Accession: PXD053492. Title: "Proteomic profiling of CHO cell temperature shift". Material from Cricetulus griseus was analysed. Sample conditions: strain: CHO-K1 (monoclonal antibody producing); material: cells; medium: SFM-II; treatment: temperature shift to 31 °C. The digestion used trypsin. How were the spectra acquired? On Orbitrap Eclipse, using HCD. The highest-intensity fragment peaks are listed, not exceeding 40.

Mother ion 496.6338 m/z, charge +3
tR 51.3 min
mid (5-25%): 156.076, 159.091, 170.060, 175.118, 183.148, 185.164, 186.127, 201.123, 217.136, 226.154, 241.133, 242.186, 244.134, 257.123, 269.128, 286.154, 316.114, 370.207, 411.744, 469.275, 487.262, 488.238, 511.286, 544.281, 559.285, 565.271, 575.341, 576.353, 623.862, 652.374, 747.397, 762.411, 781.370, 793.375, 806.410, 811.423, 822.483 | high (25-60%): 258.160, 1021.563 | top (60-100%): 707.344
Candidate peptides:
1. LKPKPIDVQVITH: very high
Modifications: none | Calculated monoisotopic mass: 1486.8871 Da | Error: -5.1 ppm | Intensity explained: 19% | Protein: Actin-related protein 3 (Actr3, G3GZE6) | Taxon: Cricetulus griseus | Order not fixed by the main ion series: L1-K2, P3-K4, P5-I6, D7-Q9
Fragment assignments:
y1	156.076
b2	242.186
y2	257.123
y3	370.207
y4	469.275
y9 2+	511.286
y11 2+	623.862
y7	811.423
y9	1021.563